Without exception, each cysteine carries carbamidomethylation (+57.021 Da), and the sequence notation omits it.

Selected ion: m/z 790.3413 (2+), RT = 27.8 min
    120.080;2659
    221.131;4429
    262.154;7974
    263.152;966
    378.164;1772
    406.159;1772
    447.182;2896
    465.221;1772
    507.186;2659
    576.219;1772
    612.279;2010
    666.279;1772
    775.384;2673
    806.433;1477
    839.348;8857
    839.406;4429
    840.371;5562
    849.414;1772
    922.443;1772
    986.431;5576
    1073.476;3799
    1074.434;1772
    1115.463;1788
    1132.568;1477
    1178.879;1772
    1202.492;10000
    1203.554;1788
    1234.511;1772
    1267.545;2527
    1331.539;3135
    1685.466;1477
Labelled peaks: y2 +SR at 262.154, y7 at 839.348, y8 +F at 986.431, y9 +S at 1073.476, y10 +E at 1202.492, y11 +E at 1331.539, y11(2+) at 666.279, b3 +TFE at 378.164, b4 +E at 507.186, y8-CH4SO at 922.443, y11-CH4SO at 1267.545, b5-H2O at 576.219, a2 at 221.131, internal FEE at 406.159, imm F at 120.080, y2 M+1 at 263.152
Top candidate: TFEESFPM[Oxidation]FADSR (confident, 99%)
Modified residues: oxidation on M8; Mass error: +1.3 ppm; Intensity explained: 64%; Bonds covered: 6 of 12; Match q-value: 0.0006; Observed mass: 1578.668 Da; Residues whose order the peaks leave open: T1-F2, P7-D11, S12-R13

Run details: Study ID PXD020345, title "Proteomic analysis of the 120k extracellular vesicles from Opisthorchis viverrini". The origin of the sample is Opisthorchis viverrini. Conditions of this sample: material: 120k extracellular vesicles from adult worm excretory/secretory products; medium: RPMI 1640 with 1% glucose; extract: intravesicular cargo proteins (sonication release); fraction: gel slice 4. The sample was digested using trypsin. Spectrometer: TripleTOF 6600.